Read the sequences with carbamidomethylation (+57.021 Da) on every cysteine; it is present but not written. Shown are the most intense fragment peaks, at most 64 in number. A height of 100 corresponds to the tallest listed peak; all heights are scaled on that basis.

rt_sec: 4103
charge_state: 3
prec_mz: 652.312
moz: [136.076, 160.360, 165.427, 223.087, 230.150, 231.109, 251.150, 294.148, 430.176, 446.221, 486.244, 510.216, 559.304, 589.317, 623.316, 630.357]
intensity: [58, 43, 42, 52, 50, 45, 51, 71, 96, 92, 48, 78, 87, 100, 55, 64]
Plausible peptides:
#1 YEHLVTEFNQALSEM(+15.99)K [0.90]
Formula: C86H131N21O29S; Cleavages seen: 4 of 15; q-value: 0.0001; Observed mass: 1953.914 Da; Order not fixed by the main ion series: Y1-H3, L4-A11, S13-E14, M15-K16
Peak identities:
ion	m/z
imm. Y	136.076
y2-CH4SO	230.150
y2	294.148
b3	430.176
y4-CH4SO	446.221
y4	510.216
y5	623.316

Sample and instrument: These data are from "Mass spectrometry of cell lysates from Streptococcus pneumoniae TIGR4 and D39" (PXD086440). Species listed for the study: Streptococcus pneumoniae TIGR4 and Streptococcus pneumoniae D39. Sample details: strain: TIGR4; genotype: wild type; material: cell lysate; extract: size-exclusion fractions 4-5, >10 kDa, SDS-PAGE band. Enzymatic digestion was performed using trypsin. Note that the instrument was Q Exactive HF.